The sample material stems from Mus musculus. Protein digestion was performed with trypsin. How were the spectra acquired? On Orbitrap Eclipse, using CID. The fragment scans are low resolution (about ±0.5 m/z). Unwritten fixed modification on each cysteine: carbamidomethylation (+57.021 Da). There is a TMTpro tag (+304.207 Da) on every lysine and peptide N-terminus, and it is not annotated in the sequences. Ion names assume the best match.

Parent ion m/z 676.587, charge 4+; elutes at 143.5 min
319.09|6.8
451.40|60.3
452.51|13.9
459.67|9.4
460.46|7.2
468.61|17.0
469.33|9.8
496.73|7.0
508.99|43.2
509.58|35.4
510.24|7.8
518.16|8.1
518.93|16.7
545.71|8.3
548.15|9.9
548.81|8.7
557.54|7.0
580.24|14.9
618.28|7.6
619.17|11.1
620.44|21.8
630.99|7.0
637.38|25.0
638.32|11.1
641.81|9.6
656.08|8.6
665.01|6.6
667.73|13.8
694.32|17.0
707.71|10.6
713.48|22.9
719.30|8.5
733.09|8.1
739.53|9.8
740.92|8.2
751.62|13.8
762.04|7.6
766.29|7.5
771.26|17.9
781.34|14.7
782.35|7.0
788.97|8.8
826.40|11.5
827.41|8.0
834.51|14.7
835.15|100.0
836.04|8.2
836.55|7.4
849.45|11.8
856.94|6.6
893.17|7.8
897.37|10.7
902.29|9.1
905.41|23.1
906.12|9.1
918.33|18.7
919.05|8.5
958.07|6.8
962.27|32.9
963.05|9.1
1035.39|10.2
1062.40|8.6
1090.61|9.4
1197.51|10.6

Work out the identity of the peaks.
y1 +K (451.40), y2 +E (580.24), y3 +G (637.38), y3 2+ (319.09), y4 +G (694.32), y5 +S (781.34), y9 2+ (620.44), y10 2+ +W (713.48), y11 2+ +D (771.26), y12 2+ +Q (835.15), b3 +EGG (548.15), b5 +WD (849.45), b7 +SV (1035.39), b10 2+ +QDW (733.09), b13 2+ +MDV (905.41), b14 2+ +L (962.27), b17 2+ +SGG (1062.40), y8-H2O (1090.61), y11-H2O 2+ (762.04), b6-H2O (918.33), b9-H2O 2+ (630.99), y1 isotope (452.51), y3 isotope (638.32), y5 isotope (782.35)

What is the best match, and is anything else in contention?
EGGWDSVQDWMDVLSGGEK (99%)